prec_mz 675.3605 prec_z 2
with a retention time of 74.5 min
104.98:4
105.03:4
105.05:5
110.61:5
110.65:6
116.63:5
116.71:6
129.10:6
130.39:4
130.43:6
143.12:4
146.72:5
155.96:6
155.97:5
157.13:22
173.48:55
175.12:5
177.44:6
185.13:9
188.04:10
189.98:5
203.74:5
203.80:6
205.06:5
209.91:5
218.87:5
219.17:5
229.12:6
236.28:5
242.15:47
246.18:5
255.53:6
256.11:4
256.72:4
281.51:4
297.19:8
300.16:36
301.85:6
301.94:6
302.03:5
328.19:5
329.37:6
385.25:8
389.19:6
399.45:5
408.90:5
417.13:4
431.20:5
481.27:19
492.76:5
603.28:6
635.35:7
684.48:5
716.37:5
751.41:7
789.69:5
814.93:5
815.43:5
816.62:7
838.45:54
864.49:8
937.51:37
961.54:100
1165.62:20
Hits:
#1 LAGM(ox)PGEFTAIVK - 0.90
PTMs: oxidation on M4
Molecular formula: C61H100N14O18S
Theoretical neutral mass: 1348.7061 Da
Precursor mass error: +0.3 ppm
Bond coverage: 5 of 12
Source protein: Heterodisulfide reductase, iron-sulfur-binding subunit, putative (DVU_0849, Q72DT0)
Location: 230-242
Precursor neutral mass: 1348.706 Da
Marked peaks:
104.98:4 [unknown]
105.03:4 [unknown]
105.05:5 [unknown]
110.61:5 [unknown]
110.65:6 [unknown]
116.63:5 [unknown]
116.71:6 [unknown]
129.10:6 [y1-H2O]
130.39:4 [unknown]
130.43:6 [unknown]
143.12:4 [unknown]
146.72:5 [unknown]
155.96:6 [unknown]
155.97:5 [unknown]
157.13:22 [a2]
173.48:55 [unknown]
175.12:5 [unknown]
177.44:6 [unknown]
185.13:9 [b2]
188.04:10 [unknown]
189.98:5 [unknown]
203.74:5 [unknown]
203.80:6 [unknown]
205.06:5 [unknown]
209.91:5 [unknown]
218.87:5 [unknown]
219.17:5 [unknown]
229.12:6 [unknown]
236.28:5 [unknown]
242.15:47 [b3]
246.18:5 [y2]
255.53:6 [unknown]
256.11:4 [unknown]
256.72:4 [unknown]
281.51:4 [unknown]
297.19:8 [unknown]
300.16:36 [unknown]
301.85:6 [unknown]
301.94:6 [unknown]
302.03:5 [unknown]
328.19:5 [unknown]
329.37:6 [unknown]
385.25:8 [int(TAIV)]
389.19:6 [b4]
399.45:5 [unknown]
408.90:5 [unknown]
417.13:4 [unknown]
431.20:5 [int(PGEF)]
481.27:19 [y9²⁺]
492.76:5 [unknown]
603.28:6 [int(PGEFTA)]
635.35:7 [unknown]
684.48:5 [unknown]
716.37:5 [unknown]
751.41:7 [unknown]
789.69:5 [unknown]
814.93:5 [unknown]
815.43:5 [unknown]
816.62:7 [unknown]
838.45:54 [unknown]
864.49:8 [y8]
937.51:37 [unknown]
961.54:100 [y9]
1165.62:20 [unknown]
Probably co-isolated: ALDIVSTYGALAR/2 at m/z 675.38, with y1 = 175.12, b3 = 300.16, y7 = 751.41, y8 = 838.45, y9 = 937.51, y11 = 1165.62

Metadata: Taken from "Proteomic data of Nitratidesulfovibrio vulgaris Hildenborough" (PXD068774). The sample material stems from Nitratidesulfovibrio vulgaris str. Hildenborough. Recorded for this sample: strain: Hildenborough DSM 644; material: whole cell pellet; treatment: no sulfamethoxazole; dose: 0 µM; medium: hydrogen, acetate, sulfate; time: day 31, late stationary phase; extract: tryptic digest of crude extract. The peptides result from digestion with trypsin. Mass spectrometer Orbitrap Fusion, fragmentation HCD.